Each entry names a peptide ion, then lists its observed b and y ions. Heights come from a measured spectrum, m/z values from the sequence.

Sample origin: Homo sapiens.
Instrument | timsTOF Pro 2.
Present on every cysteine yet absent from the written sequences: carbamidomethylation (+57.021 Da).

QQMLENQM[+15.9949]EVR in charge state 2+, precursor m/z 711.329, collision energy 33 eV
peak 921.409 1.000 [y7]
peak 678.324 0.814 [y5]
peak 550.265 0.611 [y4]
peak 274.187 0.549 [y2]
peak 1165.534 0.522 [y9]
peak 388.165 0.487 [b3]
peak 792.367 0.487 [y6]
peak 403.230 0.389 [y3]
peak 744.334 0.354 [b6]
peak 257.124 0.336 [b2]
peak 1034.494 0.319 [y8]
peak 872.393 0.292 [b7]
peak 501.249 0.283 [b4]

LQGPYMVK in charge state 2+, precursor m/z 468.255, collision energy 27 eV
peak 694.359 1.000 [y6]
peak 377.222 0.535 [y3]
peak 242.150 0.455 [b2]
peak 789.396 0.455 [b7]
peak 540.285 0.449 [y4]
peak 396.224 0.433 [b4]
peak 637.338 0.294 [y5]
peak 246.181 0.267 [y2]
peak 822.418 0.235 [y7]
peak 690.328 0.128 [b6]

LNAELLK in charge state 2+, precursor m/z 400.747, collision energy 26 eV
peak 260.197 1.000 [y2]
peak 373.281 0.769 [y3]
peak 687.404 0.469 [y6]
peak 573.361 0.413 [y5]
peak 502.324 0.406 [y4]
peak 299.171 0.369 [b3]
peak 228.134 0.306 [b2]
peak 541.298 0.225 [b5]
peak 428.214 0.194 [b4]

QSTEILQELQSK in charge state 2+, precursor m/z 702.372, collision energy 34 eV
peak 845.473 1.000 [y7]
peak 604.330 0.354 [y5]
peak 559.272 0.266 [b5]
peak 732.389 0.242 [y6]
peak 475.287 0.239 [y4]
peak 234.145 0.226 [y2]
peak 362.203 0.215 [y3]
peak 800.415 0.215 [b7]
peak 446.188 0.199 [b4]
peak 958.557 0.192 [y8]
peak 1087.599 0.108 [y9]
peak 1042.542 0.084 [b9]
peak 1188.647 0.077 [y10]
peak 216.098 0.074 [b2]
peak 672.356 0.074 [b6]
peak 1275.679 0.067 [y11]

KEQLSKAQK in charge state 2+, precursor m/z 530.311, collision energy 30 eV
peak 785.452 1.000 [b7]
peak 913.510 0.889 [b8]
peak 561.336 0.881 [y5]
peak 474.303 0.714 [y4]
peak 386.203 0.611 [b3]
peak 802.478 0.444 [y7]
peak 258.145 0.397 [b2]
peak 275.171 0.341 [y2]